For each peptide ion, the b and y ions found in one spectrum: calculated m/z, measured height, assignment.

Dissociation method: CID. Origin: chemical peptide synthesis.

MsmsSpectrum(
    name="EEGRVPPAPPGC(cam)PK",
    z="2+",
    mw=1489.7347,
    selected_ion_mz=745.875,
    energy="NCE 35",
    ions=[
    (244.166, 0.140, "y_2"),
    (259.092, 0.040, "b_2"),
    (316.114, 0.020, "b_3"),
    (363.684, 0.020, "y_7(2+)"),
    (404.196, 0.060, "y_3"),
    (412.210, 0.090, "y_8(2+)"),
    (460.737, 0.020, "y_9(2+)"),
    (461.218, 0.060, "y_4"),
    (472.215, 0.270, "b_4"),
    (510.271, 0.040, "y_10(2+)"),
    (515.769, 0.040, "b_10(2+)"),
    (544.280, 0.070, "b_11(2+)"),
    (558.270, 0.170, "y_5"),
    (571.283, 0.440, "b_5"),
    (588.321, 0.040, "y_11(2+)"),
    (616.832, 1.000, "y_12(2+)"),
    (624.296, 0.110, "b_12(2+)"),
    (655.323, 0.990, "y_6"),
    (668.336, 0.070, "b_6"),
    (672.822, 0.110, "b_13(2+)"),
    (681.353, 0.590, "y_13(2+)"),
    (726.360, 0.060, "y_7"),
    (765.389, 0.010, "b_7"),
    (823.413, 0.080, "y_8"),
    (836.426, 0.940, "b_8"),
    (920.466, 0.640, "y_9"),
    (933.479, 0.070, "b_9"),
    (1019.534, 0.160, "y_10"),
    (1030.532, 0.030, "b_10"),
    (1087.553, 0.070, "b_11"),
    (1232.657, 0.030, "y_12"),
    (1247.584, 0.300, "b_12"),
    (1344.636, 0.030, "b_13"),
    (1361.699, 0.020, "y_13")
]
)

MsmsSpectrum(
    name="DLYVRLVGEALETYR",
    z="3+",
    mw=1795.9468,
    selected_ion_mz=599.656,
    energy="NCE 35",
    ions=[
    (229.118, 0.110, "b_2"),
    (338.182, 0.170, "y_2"),
    (341.182, 0.070, "y_5(2+)"),
    (376.701, 0.050, "y_6(2+)"),
    (380.721, 0.050, "b_6(2+)"),
    (392.182, 0.100, "b_3"),
    (430.255, 0.260, "b_7(2+)"),
    (439.230, 0.390, "y_3"),
    (441.222, 0.030, "y_7(2+)"),
    (458.766, 0.060, "b_8(2+)"),
    (469.733, 0.100, "y_8(2+)"),
    (491.250, 0.050, "b_4"),
    (519.267, 0.030, "y_9(2+)"),
    (523.287, 0.470, "b_9(2+)"),
    (558.806, 0.690, "b_10(2+)"),
    (568.273, 1.000, "y_4"),
    (575.809, 0.020, "y_10(2+)"),
    (615.348, 0.340, "b_11(2+)"),
    (647.351, 0.040, "b_5"),
    (653.859, 0.090, "y_11(2+)"),
    (679.869, 0.490, "b_12(2+)"),
    (681.357, 0.530, "y_5"),
    (703.394, 0.320, "y_12(2+)"),
    (730.393, 0.170, "b_13(2+)"),
    (752.394, 0.150, "y_6"),
    (760.435, 0.140, "b_6"),
    (784.925, 0.940, "y_13(2+)"),
    (811.925, 0.010, "b_14(2+)"),
    (841.467, 0.010, "y_14(2+)"),
    (859.504, 0.220, "b_7"),
    (881.436, 0.040, "y_7"),
    (916.525, 0.050, "b_8"),
    (938.458, 0.340, "y_8"),
    (1045.568, 0.080, "b_9"),
    (1116.605, 0.230, "b_10"),
    (1229.689, 0.010, "b_11")
]
)

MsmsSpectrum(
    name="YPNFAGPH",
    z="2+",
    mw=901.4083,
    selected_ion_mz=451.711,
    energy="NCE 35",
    ions=[
    (156.077, 0.050, "y_1"),
    (191.098, 0.010, "y_4(2+)"),
    (253.130, 0.020, "y_2"),
    (261.123, 0.100, "b_2"),
    (310.151, 0.120, "y_3"),
    (321.653, 0.050, "y_6(2+)"),
    (370.180, 1.000, "y_7(2+)"),
    (375.166, 0.100, "b_3"),
    (381.188, 0.260, "y_4"),
    (522.235, 0.060, "b_4"),
    (528.257, 0.120, "y_5"),
    (593.272, 0.040, "b_5"),
    (642.299, 0.400, "y_6"),
    (650.293, 0.020, "b_6"),
    (739.352, 0.180, "y_7"),
    (747.346, 0.040, "b_7")
]
)

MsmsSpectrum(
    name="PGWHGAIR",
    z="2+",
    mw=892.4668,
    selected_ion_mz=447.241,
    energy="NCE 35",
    ions=[
    (155.081, 0.108, "b_2"),
    (175.119, 0.162, "y_1"),
    (277.164, 0.216, "y_5(2+)"),
    (288.203, 0.054, "y_2"),
    (341.161, 0.297, "b_3"),
    (359.240, 0.081, "y_3"),
    (360.185, 0.054, "b_7(2+)"),
    (370.204, 0.541, "y_6(2+)"),
    (398.714, 0.622, "y_7(2+)"),
    (416.262, 1.000, "y_4"),
    (478.220, 0.243, "b_4"),
    (535.241, 0.054, "b_5"),
    (553.320, 0.811, "y_5"),
    (606.278, 0.054, "b_6"),
    (719.362, 0.108, "b_7"),
    (739.400, 0.162, "y_6"),
    (796.421, 0.297, "y_7")
]
)

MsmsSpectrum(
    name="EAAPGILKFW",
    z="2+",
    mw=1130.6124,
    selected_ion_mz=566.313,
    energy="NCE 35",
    ions=[
    (201.087, 0.050, "b_2"),
    (205.097, 0.100, "y_1"),
    (272.124, 0.170, "b_3"),
    (352.166, 0.150, "y_2"),
    (430.755, 1.000, "y_7(2+)"),
    (464.269, 0.030, "b_9(2+)"),
    (466.274, 0.260, "y_8(2+)"),
    (480.261, 0.200, "y_3"),
    (539.282, 0.110, "b_6"),
    (593.345, 0.640, "y_4"),
    (652.366, 0.080, "b_7"),
    (706.429, 0.020, "y_5"),
    (763.450, 0.050, "y_6"),
    (780.461, 0.060, "b_8"),
    (860.503, 0.750, "y_7"),
    (927.530, 0.110, "b_9"),
    (931.540, 0.040, "y_8")
]
)

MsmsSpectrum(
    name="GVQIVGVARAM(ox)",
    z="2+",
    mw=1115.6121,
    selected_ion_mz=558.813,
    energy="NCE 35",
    ions=[
    (166.053, 0.030, "y_1"),
    (237.090, 0.210, "y_2"),
    (285.156, 0.130, "b_3"),
    (393.191, 0.490, "y_3"),
    (398.240, 0.220, "b_4"),
    (416.739, 0.010, "y_8(2+)"),
    (440.772, 0.030, "b_9(2+)"),
    (464.229, 0.500, "y_4"),
    (476.290, 0.020, "b_10(2+)"),
    (480.768, 0.160, "y_9(2+)"),
    (497.308, 0.690, "b_5"),
    (530.303, 0.070, "y_10(2+)"),
    (563.297, 0.100, "y_5"),
    (620.318, 1.000, "y_6"),
    (653.398, 0.400, "b_7"),
    (719.387, 0.300, "y_7"),
    (724.435, 0.480, "b_8"),
    (832.471, 0.110, "y_8"),
    (880.536, 0.540, "b_9"),
    (951.573, 0.190, "b_10")
]
)

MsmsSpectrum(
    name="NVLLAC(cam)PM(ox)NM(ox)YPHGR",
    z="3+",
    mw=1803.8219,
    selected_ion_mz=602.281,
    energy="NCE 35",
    ions=[
    (214.119, 0.060, "b_2"),
    (327.203, 0.110, "b_3"),
    (440.287, 0.070, "b_4"),
    (466.252, 0.010, "y_4"),
    (511.324, 0.030, "b_5"),
    (567.745, 0.060, "y_9(2+)"),
    (647.760, 0.130, "y_10(2+)"),
    (671.354, 0.010, "b_6"),
    (683.279, 0.340, "y_11(2+)"),
    (739.820, 0.370, "y_12(2+)"),
    (768.407, 0.020, "b_7"),
    (787.352, 0.020, "b_13(2+)"),
    (796.363, 1.000, "y_13(2+)")
]
)

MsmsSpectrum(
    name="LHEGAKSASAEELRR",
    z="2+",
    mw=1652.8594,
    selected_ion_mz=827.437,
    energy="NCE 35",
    ions=[
    (251.150, 0.060, "b_2"),
    (362.193, 0.040, "b_7(2+)"),
    (380.193, 0.110, "b_3"),
    (437.214, 0.020, "b_4"),
    (444.304, 0.100, "y_3"),
    (508.251, 0.130, "b_5"),
    (509.767, 0.080, "y_9(2+)"),
    (573.347, 0.180, "y_4"),
    (636.346, 0.090, "b_6"),
    (637.844, 1.000, "y_12(2+)"),
    (702.389, 0.220, "y_5"),
    (723.378, 0.030, "b_7"),
    (740.381, 0.110, "b_14(2+)"),
    (770.895, 0.210, "y_14(2+)"),
    (773.426, 0.050, "y_6"),
    (794.416, 0.050, "b_8"),
    (860.458, 0.040, "y_7"),
    (881.448, 0.010, "b_9"),
    (931.496, 0.030, "y_8"),
    (952.485, 0.060, "b_10"),
    (1018.528, 0.110, "y_9"),
    (1081.527, 0.100, "b_11"),
    (1146.623, 0.030, "y_10"),
    (1210.570, 0.110, "b_12"),
    (1274.681, 0.030, "y_12"),
    (1323.654, 0.020, "b_13"),
    (1479.755, 0.250, "b_14")
]
)